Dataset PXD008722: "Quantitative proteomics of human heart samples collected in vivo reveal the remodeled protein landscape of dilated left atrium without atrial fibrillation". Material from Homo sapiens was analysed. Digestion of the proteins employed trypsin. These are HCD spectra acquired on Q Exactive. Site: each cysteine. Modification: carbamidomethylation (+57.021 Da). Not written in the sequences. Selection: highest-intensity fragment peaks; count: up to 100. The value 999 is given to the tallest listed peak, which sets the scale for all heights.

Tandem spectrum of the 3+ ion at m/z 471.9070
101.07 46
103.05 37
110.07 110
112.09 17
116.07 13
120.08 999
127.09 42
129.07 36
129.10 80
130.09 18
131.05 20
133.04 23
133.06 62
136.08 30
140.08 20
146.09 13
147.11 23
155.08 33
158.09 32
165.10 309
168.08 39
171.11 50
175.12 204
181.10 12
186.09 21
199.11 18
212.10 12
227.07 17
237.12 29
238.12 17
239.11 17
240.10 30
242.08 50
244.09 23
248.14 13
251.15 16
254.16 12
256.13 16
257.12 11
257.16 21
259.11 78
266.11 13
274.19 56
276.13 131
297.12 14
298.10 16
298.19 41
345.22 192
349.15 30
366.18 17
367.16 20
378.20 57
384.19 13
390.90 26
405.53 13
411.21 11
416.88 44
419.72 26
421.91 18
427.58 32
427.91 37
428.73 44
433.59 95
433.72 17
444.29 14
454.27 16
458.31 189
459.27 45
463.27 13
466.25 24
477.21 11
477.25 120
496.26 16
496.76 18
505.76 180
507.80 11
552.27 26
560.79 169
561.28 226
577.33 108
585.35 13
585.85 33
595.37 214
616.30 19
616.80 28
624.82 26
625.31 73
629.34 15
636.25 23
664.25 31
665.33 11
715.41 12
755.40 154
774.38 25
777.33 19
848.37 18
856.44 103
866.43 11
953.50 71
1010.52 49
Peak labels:
120.08,imm. F
561.28,y10-NH3 2+
595.37,y5
175.12,y1
345.22,y3
458.31,y4
505.76,y9 2+
560.79,y10-H2O 2+
755.40,y6
276.13,b2
477.25,y8 2+
110.07,imm. H
856.44,y7
259.11,b2-NH3
625.31,y11-NH3 2+
953.50,y8
378.20,y6 2+
274.19,y2
171.11,internal AV
1010.52,y9
101.07,imm. Q
428.73,y7 2+
127.09,internal GP-CO
298.19,y5 2+
155.08,internal GP
158.09,y1-NH3
419.72,y7-H2O 2+
624.82,y11-H2O 2+
133.04,imm. C(cam)
257.16,y2-NH3
199.11,internal PT
496.76,y9-H2O 2+
112.09,imm. R-NH3
238.12,internal GPT-H2O
251.15,internal HL
298.10,internal CH
256.13,internal GPT
248.14,a2
384.19,internal QGPT
181.10,internal PT-H2O
257.12,internal QQ
Interpretation: FQQGPTCHLAVR
Est. probability: 99%
Mods: only the fixed ones; Theoretical neutral mass: 1412.6983 Da; Protein's organism: Homo sapiens; Neutral mass: 1412.699 Da; Residues whose order the peaks leave open: F1-Q2